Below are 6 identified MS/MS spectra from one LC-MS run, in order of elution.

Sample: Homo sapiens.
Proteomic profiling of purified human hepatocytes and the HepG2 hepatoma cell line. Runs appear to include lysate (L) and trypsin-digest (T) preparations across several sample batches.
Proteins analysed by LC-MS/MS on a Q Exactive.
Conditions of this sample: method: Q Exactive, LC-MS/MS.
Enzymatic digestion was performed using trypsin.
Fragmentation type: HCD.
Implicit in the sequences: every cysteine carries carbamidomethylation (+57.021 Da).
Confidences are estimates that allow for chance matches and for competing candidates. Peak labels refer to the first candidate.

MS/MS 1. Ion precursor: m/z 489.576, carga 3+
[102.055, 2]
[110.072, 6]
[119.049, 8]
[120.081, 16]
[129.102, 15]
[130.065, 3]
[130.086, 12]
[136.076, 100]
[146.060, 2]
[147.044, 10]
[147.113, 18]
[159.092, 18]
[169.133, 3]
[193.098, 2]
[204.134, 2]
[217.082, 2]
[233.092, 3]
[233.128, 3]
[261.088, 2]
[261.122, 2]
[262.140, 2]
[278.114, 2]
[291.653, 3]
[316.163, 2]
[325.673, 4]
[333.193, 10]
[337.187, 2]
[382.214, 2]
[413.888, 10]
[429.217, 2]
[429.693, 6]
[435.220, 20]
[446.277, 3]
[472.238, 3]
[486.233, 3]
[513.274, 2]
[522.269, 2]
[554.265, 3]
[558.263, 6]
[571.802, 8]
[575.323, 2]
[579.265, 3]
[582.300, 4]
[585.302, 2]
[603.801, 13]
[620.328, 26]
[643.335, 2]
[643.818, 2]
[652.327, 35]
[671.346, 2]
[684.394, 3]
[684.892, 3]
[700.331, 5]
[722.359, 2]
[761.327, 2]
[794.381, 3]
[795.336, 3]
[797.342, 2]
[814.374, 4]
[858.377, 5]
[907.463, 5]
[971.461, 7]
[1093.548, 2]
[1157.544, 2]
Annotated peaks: 136.076 [Imm-Y]; 652.327 [y10²⁺]; 620.328 [y10-CH4SO²⁺]; 435.220 [y10³⁺]; 159.092 [Imm-W]; 147.113 [y1]; 129.102 [y1-H2O]; 603.801 [y9²⁺]; 130.086 [y1-NH3]; 333.193 [y2]; 571.802 [y9-CH4SO²⁺]; 582.300 [internal-PVRND]; 233.128 [a2]; 554.265 [y8²⁺]; 446.277 [y3]; 575.323 [y4]; 643.818 [y10-NH3²⁺]; 722.359 [y5]; 261.122 [b2]; 102.055 [Imm-E]; 316.163 [y2-NH3]; 522.269 [y8-CH4SO²⁺]; 429.217 [internal-ELW]
Match: YPVRNDM[Oxidation]ELWK (prob. 99%)
Modified residues: oxidation on M7
Explained intensity: 66%
Backbone bonds with an ion: 8 of 10

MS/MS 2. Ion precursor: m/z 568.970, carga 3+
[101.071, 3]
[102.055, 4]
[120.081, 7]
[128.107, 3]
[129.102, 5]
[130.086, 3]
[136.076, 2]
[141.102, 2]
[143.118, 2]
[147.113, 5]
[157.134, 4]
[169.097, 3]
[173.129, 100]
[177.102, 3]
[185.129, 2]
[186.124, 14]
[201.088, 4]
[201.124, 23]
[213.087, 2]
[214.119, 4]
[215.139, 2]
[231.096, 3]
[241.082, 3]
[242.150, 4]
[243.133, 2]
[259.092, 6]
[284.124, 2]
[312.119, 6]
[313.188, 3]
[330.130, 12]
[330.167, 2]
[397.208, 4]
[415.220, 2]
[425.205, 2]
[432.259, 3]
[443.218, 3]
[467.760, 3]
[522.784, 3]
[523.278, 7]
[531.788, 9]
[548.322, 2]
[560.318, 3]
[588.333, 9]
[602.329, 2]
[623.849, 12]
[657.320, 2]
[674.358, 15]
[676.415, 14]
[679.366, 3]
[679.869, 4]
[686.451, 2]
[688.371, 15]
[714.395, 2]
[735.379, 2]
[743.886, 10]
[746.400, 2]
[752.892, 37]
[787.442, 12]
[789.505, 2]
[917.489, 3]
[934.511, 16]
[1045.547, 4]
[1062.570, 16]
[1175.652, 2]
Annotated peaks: 173.129 [a2]; 752.892 [y12²⁺]; 201.124 [b2]; 934.511 [y7]; 1062.570 [y8]; 688.371 [y11²⁺]; 674.358 [y5]; 623.849 [y10²⁺]; 787.442 [y6]; 330.130 [internal-EEA]; 743.886 [y12-H2O²⁺]; 531.788 [y8²⁺]; 588.333 [y9²⁺]; 523.278 [y8-NH3²⁺]; 120.081 [Imm-F]; 312.119 [internal-EEA-H2O]; 259.092 [internal-EE]; 147.113 [y1]; 129.102 [y1-H2O]; 102.055 [Imm-E]; 1045.547 [y8-NH3]; 157.134 [internal-AI-CO]; 242.150 [internal-IQ]; 201.088 [internal-EA]; 679.869 [y11-H2O²⁺ M+1]; 467.760 [y7²⁺]; 241.082 [internal-EE-H2O]; 522.784 [y8-H2O²⁺]; 130.086 [y1-NH3]; 679.366 [y11-H2O²⁺]; 231.096 [internal-EE-CO]; 101.071 [Imm-Q]; 313.188 [internal-AIQ]; 560.318 [y4]; 432.259 [y3]; 917.489 [y7-NH3]; 1175.652 [y9]; 330.167 [b3]; 243.133 [internal-LE]; 215.139 [internal-LE-CO]; 185.129 [internal-AI]
Match: SLEEAIQFINQREK (prob. 99%)
Modified residues: none
Explained intensity: 83%
Backbone bonds with an ion: 11 of 13

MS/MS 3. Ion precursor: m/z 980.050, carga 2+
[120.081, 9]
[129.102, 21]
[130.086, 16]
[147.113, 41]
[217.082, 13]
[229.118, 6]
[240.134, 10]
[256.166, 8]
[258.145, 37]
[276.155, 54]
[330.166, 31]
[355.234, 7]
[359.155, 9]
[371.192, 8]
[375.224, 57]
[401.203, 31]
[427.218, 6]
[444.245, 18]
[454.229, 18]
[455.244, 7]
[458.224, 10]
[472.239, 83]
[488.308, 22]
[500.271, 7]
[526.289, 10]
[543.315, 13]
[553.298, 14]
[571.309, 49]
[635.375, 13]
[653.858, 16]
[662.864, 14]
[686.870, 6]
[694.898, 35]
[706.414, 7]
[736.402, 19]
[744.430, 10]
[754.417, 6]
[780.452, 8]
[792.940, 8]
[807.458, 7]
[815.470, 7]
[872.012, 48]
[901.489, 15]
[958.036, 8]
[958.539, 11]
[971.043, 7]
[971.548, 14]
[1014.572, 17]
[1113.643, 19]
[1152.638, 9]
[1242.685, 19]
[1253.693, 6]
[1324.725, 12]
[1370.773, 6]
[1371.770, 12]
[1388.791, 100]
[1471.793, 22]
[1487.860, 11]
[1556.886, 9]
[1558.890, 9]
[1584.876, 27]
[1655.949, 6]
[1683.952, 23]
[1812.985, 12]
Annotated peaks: 1388.791 [y13]; 472.239 [b5]; 375.224 [y3]; 276.155 [y2]; 571.309 [b6]; 872.012 [y17²⁺]; 147.113 [y1]; 258.145 [y2-H2O]; 694.898 [y13²⁺]; 401.203 [b4]; 330.166 [b3]; 1584.876 [b16]; 1683.952 [b17]; 1471.793 [b15]; 488.308 [y4]; 129.102 [y1-H2O]; 736.402 [b15²⁺]; 454.229 [b5-H2O]; 444.245 [a5]; 130.086 [y1-NH3]; 653.858 [b14-H2O²⁺]; 662.864 [b14²⁺]; 971.548 [precursor-H2O²⁺ M+1]; 553.298 [b6-H2O]; 543.315 [a6]; 217.082 [b2]; 635.375 [y5]; 1324.725 [b14]; 1371.770 [y13-NH3]; 1812.985 [b18]; 1487.860 [y14]; 744.430 [y14²⁺]; 1558.890 [y15]; 120.081 [Imm-F]; 1152.638 [b12]; 1556.886 [a16]; 371.192 [internal-DLAA]; 792.940 [b16²⁺]; 256.166 [internal-LAA]; 971.043 [precursor-H2O²⁺]; 807.458 [y7]; 815.470 [y16²⁺]; 355.234 [internal-LAAV]; 706.414 [y6]; 1655.949 [a17]; 1370.773 [y13-H2O]; 229.118 [internal-DL]; 1253.693 [b13]
Match: TDLAAVPASRGITAFIVEK (prob. 99%)
Modified residues: none
Explained intensity: 86%
Backbone bonds with an ion: 12 of 18

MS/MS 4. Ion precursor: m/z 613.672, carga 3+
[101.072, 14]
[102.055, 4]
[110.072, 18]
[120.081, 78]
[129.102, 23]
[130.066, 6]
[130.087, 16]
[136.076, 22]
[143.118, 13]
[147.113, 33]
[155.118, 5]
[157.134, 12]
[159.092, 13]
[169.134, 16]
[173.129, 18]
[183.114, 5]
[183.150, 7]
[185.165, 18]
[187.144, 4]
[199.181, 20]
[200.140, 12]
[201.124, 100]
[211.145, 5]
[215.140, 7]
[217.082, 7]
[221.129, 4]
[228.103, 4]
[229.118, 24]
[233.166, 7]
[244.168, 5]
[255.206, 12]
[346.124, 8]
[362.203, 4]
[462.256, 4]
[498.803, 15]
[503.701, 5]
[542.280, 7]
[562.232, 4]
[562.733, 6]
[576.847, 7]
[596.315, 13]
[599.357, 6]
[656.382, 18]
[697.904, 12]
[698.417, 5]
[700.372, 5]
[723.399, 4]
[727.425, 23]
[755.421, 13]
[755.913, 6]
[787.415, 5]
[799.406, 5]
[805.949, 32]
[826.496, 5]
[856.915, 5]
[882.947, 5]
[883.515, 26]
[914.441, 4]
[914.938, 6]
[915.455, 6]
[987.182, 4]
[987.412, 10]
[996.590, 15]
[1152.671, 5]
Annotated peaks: 201.124 [a2]; 147.113 [y1]; 805.949 [y16²⁺]; 883.515 [y9]; 229.118 [b2]; 129.102 [y1-H2O]; 727.425 [y7]; 656.382 [y6]; 130.087 [y1-NH3]; 498.803 [y10²⁺]; 996.590 [y10]; 101.072 [Imm-Q]; 755.421 [y15²⁺]; 697.904 [y14²⁺]; 346.124 [internal-TDE]; 576.847 [y12²⁺]; 217.082 [internal-TD]; 215.140 [internal-IT]; 599.357 [y5]; 826.496 [y8]; 1152.671 [y12]; 102.055 [Imm-E]; 187.144 [internal-IT-CO]
Match: N[Deamidated]ITDELGVLGVAGPQARK (prob. 99%)
Modified residues: deamidation on N1
Explained intensity: 50%
Backbone bonds with an ion: 11 of 17

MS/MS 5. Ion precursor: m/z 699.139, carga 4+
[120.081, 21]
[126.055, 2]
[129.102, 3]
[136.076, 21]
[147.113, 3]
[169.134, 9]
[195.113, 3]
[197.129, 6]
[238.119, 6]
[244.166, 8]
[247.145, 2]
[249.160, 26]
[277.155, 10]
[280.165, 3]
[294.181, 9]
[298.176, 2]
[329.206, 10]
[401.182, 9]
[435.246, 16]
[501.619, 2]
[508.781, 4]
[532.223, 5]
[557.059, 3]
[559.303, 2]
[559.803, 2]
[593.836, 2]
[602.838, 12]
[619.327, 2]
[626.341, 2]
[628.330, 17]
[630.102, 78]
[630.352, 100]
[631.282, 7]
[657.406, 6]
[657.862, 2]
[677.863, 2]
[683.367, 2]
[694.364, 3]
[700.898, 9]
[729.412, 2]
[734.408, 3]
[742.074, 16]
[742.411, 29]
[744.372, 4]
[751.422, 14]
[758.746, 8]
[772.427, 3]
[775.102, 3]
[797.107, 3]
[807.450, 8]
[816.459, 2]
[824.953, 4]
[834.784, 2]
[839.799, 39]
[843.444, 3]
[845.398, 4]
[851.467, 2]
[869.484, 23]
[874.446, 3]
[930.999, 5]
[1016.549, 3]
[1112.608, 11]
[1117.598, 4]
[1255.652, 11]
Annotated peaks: 630.352 [y24⁴⁺ M+1]; 630.102 [y24⁴⁺]; 839.799 [y24³⁺]; 742.411 [y21³⁺ M+1]; 249.160 [a2]; 869.484 [y8]; 136.076 [Imm-Y]; 120.081 [Imm-F]; 742.074 [y21³⁺]; 435.246 [y8²⁺]; 1112.608 [y21²⁺]; 277.155 [b2]; 329.206 [y6²⁺]; 294.181 [internal-PPV]; 169.134 [internal-PV-CO]; 244.166 [y2]; 807.450 [y23³⁺]; 657.406 [y6]; 197.129 [internal-PV]; 508.781 [y9²⁺]; 1117.598 [y10]; 147.113 [y1]; 1016.549 [y9]; 129.102 [y1-H2O]; 280.165 [internal-TPV-H2O]; 772.427 [y7]; 775.102 [y22³⁺]; 195.113 [internal-PP]; 298.176 [internal-TPV]; 851.467 [y8-H2O]; 559.803 [y10²⁺ M+1]; 559.303 [y10²⁺]
Match: LYPPVPGIGRELSTPVTFPDGRSLPK (prob. 90%)
Modified residues: none
Explained intensity: 75%
Backbone bonds with an ion: 11 of 25

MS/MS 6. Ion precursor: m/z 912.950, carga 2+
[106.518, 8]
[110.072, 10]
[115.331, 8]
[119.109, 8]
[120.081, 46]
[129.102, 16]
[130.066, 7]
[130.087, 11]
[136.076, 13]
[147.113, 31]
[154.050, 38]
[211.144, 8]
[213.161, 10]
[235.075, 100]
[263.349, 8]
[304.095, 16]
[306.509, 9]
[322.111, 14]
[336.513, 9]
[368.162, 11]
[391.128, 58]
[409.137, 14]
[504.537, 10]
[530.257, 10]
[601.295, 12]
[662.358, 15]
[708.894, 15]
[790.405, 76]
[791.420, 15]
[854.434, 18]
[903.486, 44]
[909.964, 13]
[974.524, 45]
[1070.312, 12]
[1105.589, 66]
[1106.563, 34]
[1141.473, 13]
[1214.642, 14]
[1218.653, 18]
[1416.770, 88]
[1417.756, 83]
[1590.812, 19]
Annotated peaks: 235.075 [b2]; 1416.770 [y14]; 790.405 [y8]; 1105.589 [y11]; 391.128 [b4-H2O]; 974.524 [y10]; 903.486 [y9]; 147.113 [y1]; 1590.812 [y16]; 1218.653 [y12]; 129.102 [y1-H2O]; 304.095 [b3-H2O]; 662.358 [y6]; 708.894 [y14²⁺]; 322.111 [b3]; 409.137 [b4]; 130.087 [y1-NH3]
Match: SM[Oxidation]SSPTIMAIGAAELAMK (prob. 99%)
Modified residues: oxidation on M2
Explained intensity: 60%
Backbone bonds with an ion: 10 of 17